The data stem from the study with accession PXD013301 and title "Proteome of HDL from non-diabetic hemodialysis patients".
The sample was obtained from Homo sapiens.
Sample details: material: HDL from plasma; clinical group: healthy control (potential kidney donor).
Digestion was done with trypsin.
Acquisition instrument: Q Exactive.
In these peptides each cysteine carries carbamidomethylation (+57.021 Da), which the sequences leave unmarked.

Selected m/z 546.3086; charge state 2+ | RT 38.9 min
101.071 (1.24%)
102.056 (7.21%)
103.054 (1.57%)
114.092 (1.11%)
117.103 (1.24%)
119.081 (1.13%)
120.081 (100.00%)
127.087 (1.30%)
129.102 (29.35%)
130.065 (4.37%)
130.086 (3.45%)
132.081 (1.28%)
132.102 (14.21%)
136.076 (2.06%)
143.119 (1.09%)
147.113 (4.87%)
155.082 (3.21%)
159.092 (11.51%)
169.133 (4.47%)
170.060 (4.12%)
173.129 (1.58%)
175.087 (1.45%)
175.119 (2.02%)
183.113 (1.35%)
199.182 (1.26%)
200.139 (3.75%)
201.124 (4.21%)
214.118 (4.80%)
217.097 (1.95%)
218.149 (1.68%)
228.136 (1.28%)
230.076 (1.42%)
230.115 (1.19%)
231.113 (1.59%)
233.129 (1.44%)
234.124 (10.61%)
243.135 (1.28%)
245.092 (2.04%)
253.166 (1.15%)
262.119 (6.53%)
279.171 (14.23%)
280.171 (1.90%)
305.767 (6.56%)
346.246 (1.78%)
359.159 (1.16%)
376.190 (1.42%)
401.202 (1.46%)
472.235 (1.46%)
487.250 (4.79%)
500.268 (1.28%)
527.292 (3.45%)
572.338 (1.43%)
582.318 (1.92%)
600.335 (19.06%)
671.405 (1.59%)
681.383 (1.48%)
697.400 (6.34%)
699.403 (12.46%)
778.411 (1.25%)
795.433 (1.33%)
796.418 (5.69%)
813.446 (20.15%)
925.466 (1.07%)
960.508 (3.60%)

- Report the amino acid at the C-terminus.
  The residue is leucine or isoleucine (L/I).

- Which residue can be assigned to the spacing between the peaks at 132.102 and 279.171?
  Spacing 147.069 -> phenylalanine (F), residue mass 147.068.

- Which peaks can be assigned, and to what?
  {"102.056": "immonium E", "114.092": "y1-H2O", "120.081": "immonium F", "132.102": "y1", "183.113": "b2-NH3", "200.139": "b2", "214.118": "int. VN", "230.115": "int. AGT", "234.124": "int. NF-CO", "243.135": "int. EL", "262.119": "int. NF", "279.171": "y2", "359.159": "int. AGTE", "376.190": "y3-NH3", "401.202": "int. GTEL", "487.250": "b5", "572.338": "a6", "600.335": "b6", "671.405": "a7", "699.403": "b7", "795.433": "b8-H2O", "796.418": "b8-NH3", "813.446": "b8", "960.508": "b9"}

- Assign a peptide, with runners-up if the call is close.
  KAGTELVNFL
ID confidence: very high